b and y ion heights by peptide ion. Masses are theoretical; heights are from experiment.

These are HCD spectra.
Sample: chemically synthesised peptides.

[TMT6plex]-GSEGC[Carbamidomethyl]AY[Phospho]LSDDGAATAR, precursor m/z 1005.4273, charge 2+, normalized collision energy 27
(175.119 160) "y1", (246.156 60) "y2"
(287.192 70) "b1", (347.204 80) "y3"
(374.224 50) "b2", (418.241 60) "y4"
(489.278 30) "y5", (503.266 240) "b3"
(546.299 1000) "y6", (560.288 60) "b4"
(661.326 400) "y7", (720.318 50) "b5"
(776.353 40) "y8", (791.356 70) "b6"
(863.385 50) "y9", (976.469 80) "y10"
(1034.385 70) "b7", (1147.469 70) "b8"
(1219.499 20) "y11", (1290.536 50) "y12"
(1349.528 200) "b10", (1464.555 390) "b11"
(1507.588 110) "y14", (1592.614 40) "b13"
(1663.651 30) "b14"

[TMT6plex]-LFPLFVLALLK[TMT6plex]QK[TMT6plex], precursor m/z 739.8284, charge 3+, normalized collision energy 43
(343.254 1000) "b1", (376.276 360) "y1"
(431.300 30) "y3(2+)", (487.842 30) "y4(2+)"
(490.323 700) "b2", (504.334 260) "y2"
(544.384 60) "y5(2+)", (579.902 60) "y6(2+)"
(587.375 70) "b3", (636.444 80) "y7(2+)"
(685.979 40) "y8(2+)", (700.460 450) "b4"
(759.513 50) "y9(2+)", (847.528 460) "b5"
(861.592 200) "y3", (864.581 20) "y11(2+)"
(946.596 240) "b6", (974.676 180) "y4"
(1059.680 90) "b7", (1087.760 140) "y5"
(1130.718 100) "b8", (1158.797 190) "y6"
(1243.802 40) "b9", (1271.881 150) "y7"
(1370.950 60) "y8", (1518.018 30) "y9"

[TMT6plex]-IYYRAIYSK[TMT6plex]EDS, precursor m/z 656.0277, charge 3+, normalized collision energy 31
(343.254 500) "b1", (413.245 1000) "b4(2+)"
(448.763 125) "b5(2+)", (505.305 250) "b6(2+)"
(506.318 375) "b2", (586.837 125) "b7(2+)"
(707.377 125) "y4", (794.409 375) "y5"
(812.414 375) "y11(2+)", (957.473 375) "y6"

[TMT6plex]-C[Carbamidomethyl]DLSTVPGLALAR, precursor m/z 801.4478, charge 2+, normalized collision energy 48
(175.119 1000) "y1", (246.156 140) "y2"
(359.240 100) "y3", (430.277 90) "y4"
(505.228 670) "b2", (543.361 60) "y5"
(600.383 30) "y6", (618.312 360) "b3"
(697.436 310) "y7", (705.344 430) "b4"
(796.504 60) "y8", (806.392 390) "b5"
(897.552 60) "y9", (905.460 160) "b6"
(984.584 70) "y10"

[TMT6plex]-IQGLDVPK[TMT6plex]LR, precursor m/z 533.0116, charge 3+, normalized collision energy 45
(175.119 770) "y1", (288.203 80) "y2"
(343.254 470) "b1", (371.760 270) "y4(2+)"
(421.295 790) "y5(2+)", (471.313 320) "b2"
(478.808 20) "y6(2+)", (528.334 520) "b3"
(563.861 30) "y8(2+)", (627.890 70) "y9(2+)"
(641.418 210) "b4", (645.461 40) "y3"
(655.416 50) "b8(2+)", (711.958 30) "b9(2+)"
(742.514 300) "y4", (756.445 1000) "b5"
(841.582 210) "y5", (855.514 110) "b6"
(956.609 90) "y6", (1069.693 20) "y7"
(1126.715 100) "y8", (1254.773 30) "y9"